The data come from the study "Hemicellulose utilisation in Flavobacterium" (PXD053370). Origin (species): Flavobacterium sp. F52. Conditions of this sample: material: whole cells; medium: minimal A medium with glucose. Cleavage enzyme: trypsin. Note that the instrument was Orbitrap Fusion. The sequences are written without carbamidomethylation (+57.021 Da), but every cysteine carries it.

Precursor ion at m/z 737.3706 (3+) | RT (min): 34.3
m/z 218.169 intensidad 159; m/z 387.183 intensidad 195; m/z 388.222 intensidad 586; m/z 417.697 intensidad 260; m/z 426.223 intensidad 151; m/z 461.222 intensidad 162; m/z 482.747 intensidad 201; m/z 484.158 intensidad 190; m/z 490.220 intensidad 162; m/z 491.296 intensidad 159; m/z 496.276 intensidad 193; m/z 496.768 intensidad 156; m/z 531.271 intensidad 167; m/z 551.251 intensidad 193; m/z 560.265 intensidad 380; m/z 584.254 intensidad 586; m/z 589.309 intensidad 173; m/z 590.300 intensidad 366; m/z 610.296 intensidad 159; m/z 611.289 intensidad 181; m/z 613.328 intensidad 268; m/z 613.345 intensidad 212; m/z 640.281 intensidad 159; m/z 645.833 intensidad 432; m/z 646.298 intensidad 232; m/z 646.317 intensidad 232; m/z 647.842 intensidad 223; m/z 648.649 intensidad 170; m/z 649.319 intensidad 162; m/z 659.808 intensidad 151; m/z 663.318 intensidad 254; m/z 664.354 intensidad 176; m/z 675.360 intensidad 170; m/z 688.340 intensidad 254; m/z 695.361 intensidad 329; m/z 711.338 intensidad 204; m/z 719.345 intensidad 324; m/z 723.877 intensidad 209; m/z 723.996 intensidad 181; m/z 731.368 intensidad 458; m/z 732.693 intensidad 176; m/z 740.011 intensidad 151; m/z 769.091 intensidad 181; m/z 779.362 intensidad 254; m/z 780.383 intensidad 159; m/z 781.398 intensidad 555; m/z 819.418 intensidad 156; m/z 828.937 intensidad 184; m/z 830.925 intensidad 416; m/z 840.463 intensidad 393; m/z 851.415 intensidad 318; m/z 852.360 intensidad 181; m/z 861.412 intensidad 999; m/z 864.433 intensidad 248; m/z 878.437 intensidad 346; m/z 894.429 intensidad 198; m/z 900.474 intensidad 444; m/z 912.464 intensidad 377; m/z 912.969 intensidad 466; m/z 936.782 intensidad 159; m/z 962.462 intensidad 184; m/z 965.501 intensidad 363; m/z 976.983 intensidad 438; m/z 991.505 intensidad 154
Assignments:
613.328	y5
900.474	y8
645.833	y11++
695.361	y12++
723.877	y13++
781.398	y14++
830.925	y15++
912.464	y16++
976.983	y17++
387.183	b4
649.319	b6
731.368	precursor-H2O+++
912.969	y16++ iso1
ID: TGVEYVDGVYNISTVHTIDK
Confidence: highly likely, 90%
Modified residues: none
Chemical formula: C98H152N24O34
Calculated mass: 2209.0903 Da
Bond coverage: 9 of 19
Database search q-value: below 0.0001
Order taken from the database: T1-V3, Y10-I12, S13-V15, H16-K20